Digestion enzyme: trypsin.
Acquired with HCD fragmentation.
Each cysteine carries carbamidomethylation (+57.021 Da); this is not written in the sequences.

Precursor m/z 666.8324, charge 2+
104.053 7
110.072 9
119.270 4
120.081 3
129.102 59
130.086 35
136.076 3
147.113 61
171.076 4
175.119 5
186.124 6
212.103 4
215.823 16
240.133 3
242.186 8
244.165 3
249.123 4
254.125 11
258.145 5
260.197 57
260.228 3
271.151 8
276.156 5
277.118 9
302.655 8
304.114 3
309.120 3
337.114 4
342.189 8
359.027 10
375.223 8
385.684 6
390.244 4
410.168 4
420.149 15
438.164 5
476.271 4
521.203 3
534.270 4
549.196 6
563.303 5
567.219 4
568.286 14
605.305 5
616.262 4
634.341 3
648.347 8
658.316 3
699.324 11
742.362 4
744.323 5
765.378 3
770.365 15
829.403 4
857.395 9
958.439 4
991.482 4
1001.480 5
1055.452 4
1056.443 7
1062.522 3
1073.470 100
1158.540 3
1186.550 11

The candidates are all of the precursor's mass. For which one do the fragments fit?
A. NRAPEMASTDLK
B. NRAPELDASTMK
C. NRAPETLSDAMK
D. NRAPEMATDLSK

A

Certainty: confident, 99%
Explained peaks:
| m/z | ion |
|---|---|
| 1073.470 | b10 |
| 147.113 | y1 |
| 129.102 | y1-H2O |
| 260.197 | y2 |
| 130.086 | y1-NH3 |
| 770.365 | b7 |
| 568.286 | b5 |
| 699.324 | b6 |
| 254.125 | b2-NH3 |
| 1186.550 | b11 |
| 857.395 | b8 |
| 375.223 | y3 |
| 342.189 | b3 |
| 242.186 | y2-H2O |
| 271.151 | b2 |
| 1056.443 | b10-NH3 |
| 104.053 | immonium M |
| 385.684 | b7^2 |
| 563.303 | y5 |
| 476.271 | y4 |
| 958.439 | b9 |
| 1055.452 | b10-H2O |
| 829.403 | a8 |
| 991.482 | y9 |
| 742.362 | a7 |
| 1062.522 | y10 |
| 765.378 | y7 |
| 304.114 | STD internal |
| 634.341 | y6 |
| 658.316 | prec-NH3^2 |